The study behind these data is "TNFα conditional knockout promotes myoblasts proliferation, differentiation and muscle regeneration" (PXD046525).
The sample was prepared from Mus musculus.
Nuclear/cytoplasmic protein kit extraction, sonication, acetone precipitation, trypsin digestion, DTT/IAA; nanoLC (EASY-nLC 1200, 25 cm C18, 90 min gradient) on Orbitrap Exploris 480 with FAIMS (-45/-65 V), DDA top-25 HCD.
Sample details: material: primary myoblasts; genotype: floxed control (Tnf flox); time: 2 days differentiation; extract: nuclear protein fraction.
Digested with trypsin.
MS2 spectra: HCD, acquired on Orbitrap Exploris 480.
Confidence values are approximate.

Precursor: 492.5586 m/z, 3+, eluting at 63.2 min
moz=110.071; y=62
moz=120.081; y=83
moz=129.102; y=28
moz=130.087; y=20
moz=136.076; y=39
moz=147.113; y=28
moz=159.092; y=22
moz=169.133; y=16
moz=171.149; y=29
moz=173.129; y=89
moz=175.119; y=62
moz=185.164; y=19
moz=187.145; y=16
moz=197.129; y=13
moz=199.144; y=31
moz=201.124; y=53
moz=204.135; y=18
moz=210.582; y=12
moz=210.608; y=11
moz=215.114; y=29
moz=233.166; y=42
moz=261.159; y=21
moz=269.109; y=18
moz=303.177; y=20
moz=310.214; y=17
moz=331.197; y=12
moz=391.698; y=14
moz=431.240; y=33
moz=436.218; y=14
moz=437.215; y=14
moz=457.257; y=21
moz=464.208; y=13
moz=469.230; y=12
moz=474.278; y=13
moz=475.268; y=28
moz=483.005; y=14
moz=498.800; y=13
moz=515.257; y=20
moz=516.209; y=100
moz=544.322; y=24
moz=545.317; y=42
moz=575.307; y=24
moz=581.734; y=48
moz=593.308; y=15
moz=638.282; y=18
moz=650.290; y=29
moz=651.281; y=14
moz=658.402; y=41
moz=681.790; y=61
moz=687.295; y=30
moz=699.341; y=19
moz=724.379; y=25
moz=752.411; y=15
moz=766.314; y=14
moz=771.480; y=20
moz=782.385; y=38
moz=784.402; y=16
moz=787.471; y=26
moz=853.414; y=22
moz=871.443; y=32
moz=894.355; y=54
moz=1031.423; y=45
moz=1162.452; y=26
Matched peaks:
| m/z | ion |
|---|---|
| 516.209 | y7^2+ |
| 173.129 | a2 |
| 110.071 | Imm-H |
| 175.119 | y1 |
| 681.790 | y10^2+ |
| 894.355 | y6 |
| 201.124 | b2 |
| 581.734 | y8^2+ |
| 1031.423 | y7 |
| 650.290 | y4 |
| 1162.452 | y8 |
| 159.092 | Imm-W |
| 638.282 | y9^2+ |
| 651.281 | b10^2+ |
| 464.208 | y3 |
Possible identities:
#1 ISIMHEDWCWR (confidence 0.99)
Elemental formula: C66H94N18O17S2; Mass error: +3.7 ppm; Bonds covered: 8 of 10; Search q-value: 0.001; Source protein: BOS complex subunit NOMO1 (Nomo1, Q6GQT9); Residues: 549-559; Neutral mass: 1474.654 Da; Residues the ladder does not order: E6-D7, C9-W10